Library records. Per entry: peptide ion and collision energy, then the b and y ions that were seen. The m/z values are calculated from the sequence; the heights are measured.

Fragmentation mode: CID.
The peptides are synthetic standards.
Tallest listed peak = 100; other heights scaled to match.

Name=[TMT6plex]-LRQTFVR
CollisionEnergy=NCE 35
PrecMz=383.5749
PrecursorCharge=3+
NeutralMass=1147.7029
Mass,Relative intensity,annotation
175.119,29,y1
211.132,2,y3^2
250.181,40,b2^2
274.187,19,y2
314.211,10,b3^2
325.685,5,y5^2
343.254,63,b1
364.734,100,b4^2
403.735,4,y6^2
421.256,33,y3
438.269,39,b5^2
487.803,50,b6^2
499.355,9,b2
522.303,21,y4
650.362,14,y5
875.530,4,b5

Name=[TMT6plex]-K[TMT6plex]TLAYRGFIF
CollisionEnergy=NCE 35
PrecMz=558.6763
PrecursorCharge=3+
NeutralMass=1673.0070
Mass,Relative intensity,annotation
166.086,7,y1
279.170,11,y2
294.218,25,b1^2
344.742,43,b2^2
401.716,57,y6^2
437.235,57,y7^2
493.777,25,y8^2
518.334,32,b5^2
544.300,100,y9^2
596.384,11,b6^2
624.895,7,b7^2
639.361,4,y5
698.429,71,b8^2
754.971,54,b9^2
802.425,11,y6
873.462,43,y7
986.546,14,y8
1087.594,21,y9

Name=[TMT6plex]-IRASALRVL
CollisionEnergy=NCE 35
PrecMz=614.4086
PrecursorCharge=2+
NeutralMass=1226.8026
Mass,Relative intensity,annotation
231.170,1,y2
343.254,3,b1
387.271,2,y3
421.276,2,b6^2
443.285,2,y8^2
499.355,100,b2
548.861,15,b8^2
570.393,3,b3
571.393,2,y5
658.425,3,y6
728.462,2,b5
729.462,12,y7
841.546,5,b6
885.563,1,y8

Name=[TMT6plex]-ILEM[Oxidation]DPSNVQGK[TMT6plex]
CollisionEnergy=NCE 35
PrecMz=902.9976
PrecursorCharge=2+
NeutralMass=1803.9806
Mass,Relative intensity,annotation
343.254,7,b1
376.276,4,y1
433.297,7,y2
456.338,4,b2
561.356,7,y3
585.381,15,b3
660.424,4,y4
732.416,4,b4
847.443,59,b5
958.552,100,y7
1073.579,4,y8
1220.614,4,y9
1244.639,4,b9
1349.657,4,y10
1372.698,4,b10
1462.741,7,y11

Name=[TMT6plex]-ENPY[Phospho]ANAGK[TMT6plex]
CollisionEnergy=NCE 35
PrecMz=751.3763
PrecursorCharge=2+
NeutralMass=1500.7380
Mass,Relative intensity,annotation
345.211,1,y5^2
359.213,23,b1
376.276,12,y1
433.297,13,y2
473.256,94,b2
504.334,9,y3
515.252,4,y7^2
570.308,2,b3
572.273,6,y8^2
618.377,10,y4
689.414,22,y5
813.338,3,b4
884.375,3,b5
932.444,10,y6
998.418,6,b6
1029.497,100,y7
1069.455,6,b7
1126.477,8,b8
1143.540,20,y8

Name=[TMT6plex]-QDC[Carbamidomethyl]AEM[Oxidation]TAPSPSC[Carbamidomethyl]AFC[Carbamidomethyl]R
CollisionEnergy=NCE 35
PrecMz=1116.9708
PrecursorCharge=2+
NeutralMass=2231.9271
Mass,Relative intensity,annotation
358.229,6,b1
473.256,44,b2
482.218,3,y3
553.255,3,y4
633.286,9,b3
704.323,13,b4
713.286,5,y5
800.318,3,y6
833.366,42,b5
880.847,4,y15^2
897.371,37,y7
980.401,7,b6
984.403,7,y8
1081.455,100,y9
1152.492,61,y10
1249.539,1,b9
1253.540,19,y11
1336.571,33,b10
1400.576,11,y12
1520.656,2,b12
1529.618,4,y13
1600.655,3,y14
1680.687,3,b13
1760.686,16,y15
1875.713,5,y16
1898.792,1,b15

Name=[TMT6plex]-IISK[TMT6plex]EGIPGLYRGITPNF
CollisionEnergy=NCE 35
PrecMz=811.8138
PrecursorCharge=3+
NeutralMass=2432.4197
Mass,Relative intensity,annotation
280.129,1,y2
343.254,8,b1
377.182,10,y3
450.818,7,b4^2
456.338,7,b2
478.230,5,y4
515.339,40,b5^2
543.370,72,b3
600.392,98,b7^2
617.833,6,y11^2
648.918,3,b8^2
674.375,1,y12^2
677.429,11,b9^2
733.971,10,b10^2
804.436,1,y7
815.503,2,b11^2
893.553,8,b12^2
900.628,2,b4
922.064,4,b13^2
946.036,3,y15^2
967.500,6,y8
978.606,18,b14^2
989.552,16,y16^2
1029.671,44,b5
1046.094,40,y17^2
1077.656,1,b16^2
1080.584,3,y9
1086.692,8,b6
1134.678,7,b17^2
1137.605,13,y10
1199.776,17,b7
1234.658,100,y11
1347.742,2,y12
1404.763,8,y13
1533.806,2,y14

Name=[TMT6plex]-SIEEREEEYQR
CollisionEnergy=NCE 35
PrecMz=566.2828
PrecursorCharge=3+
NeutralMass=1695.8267
Mass,Relative intensity,annotation
175.119,16,y1
233.624,2,y3^2
303.178,11,y2
317.202,14,b1
362.667,2,y5^2
422.740,22,b5^2
427.188,3,y6^2
430.286,23,b2
466.241,45,y3
487.261,20,b6^2
505.239,56,y7^2
551.783,40,b7^2
559.329,100,b3
569.760,5,y8^2
595.283,33,y4
616.304,71,b8^2
634.281,5,y9^2
688.371,35,b4
690.823,9,y10^2
697.836,45,b9^2
724.326,22,y5
761.865,82,b10^2
844.473,3,b5
853.369,22,y6
973.515,1,b6